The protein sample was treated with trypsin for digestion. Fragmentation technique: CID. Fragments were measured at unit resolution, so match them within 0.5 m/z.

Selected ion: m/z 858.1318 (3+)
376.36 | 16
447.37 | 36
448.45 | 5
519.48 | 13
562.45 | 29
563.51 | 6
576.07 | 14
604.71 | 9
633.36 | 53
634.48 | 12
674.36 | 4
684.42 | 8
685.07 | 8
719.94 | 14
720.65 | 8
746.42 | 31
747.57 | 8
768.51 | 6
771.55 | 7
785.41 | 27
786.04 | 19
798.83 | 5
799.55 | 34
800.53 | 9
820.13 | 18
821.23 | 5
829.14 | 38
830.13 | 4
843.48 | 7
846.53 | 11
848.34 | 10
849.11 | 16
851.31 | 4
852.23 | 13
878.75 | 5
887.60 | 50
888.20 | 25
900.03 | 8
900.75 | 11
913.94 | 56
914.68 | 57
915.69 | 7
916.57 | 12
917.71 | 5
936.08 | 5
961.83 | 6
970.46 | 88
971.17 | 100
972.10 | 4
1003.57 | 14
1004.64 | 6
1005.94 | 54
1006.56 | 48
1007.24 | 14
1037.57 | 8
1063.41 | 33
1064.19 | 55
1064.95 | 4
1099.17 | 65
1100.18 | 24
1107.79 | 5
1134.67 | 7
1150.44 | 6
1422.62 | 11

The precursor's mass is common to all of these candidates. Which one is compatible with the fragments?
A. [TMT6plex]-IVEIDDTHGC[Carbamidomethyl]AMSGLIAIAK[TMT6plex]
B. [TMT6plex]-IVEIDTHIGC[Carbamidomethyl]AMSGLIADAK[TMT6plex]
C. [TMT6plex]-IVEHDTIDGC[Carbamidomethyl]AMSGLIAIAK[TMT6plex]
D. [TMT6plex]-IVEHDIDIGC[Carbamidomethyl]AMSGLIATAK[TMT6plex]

Select B ([TMT6plex]-IVEIDTHIGC[Carbamidomethyl]AMSGLIADAK[TMT6plex]).

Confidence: high
Matched peaks:
376.36,y1
447.37,y2
448.45,y2 M+1
519.48,b7²⁺
562.45,y3
563.51,y3 M+1
576.07,b8²⁺
604.71,b9²⁺
633.36,y4
634.48,y4 M+1
674.36,y11-H2O²⁺
719.94,b11²⁺
746.42,y5
747.57,y5 M+1
768.51,y13²⁺
771.55,a5
785.41,b12²⁺
799.55,b5
800.53,b5 M+1
820.13,b13-H2O²⁺
829.14,b13²⁺
852.23,parent-H2O³⁺
887.60,y15²⁺
900.75,b6
913.94,b15²⁺
916.57,y7
917.71,y7 M+1
936.08,y16-H2O²⁺
970.46,b16²⁺
1003.57,y8
1004.64,y8 M+1
1005.94,b17²⁺
1037.57,b7
1063.41,b18²⁺
1099.17,b19²⁺
1134.67,y9
1422.62,y12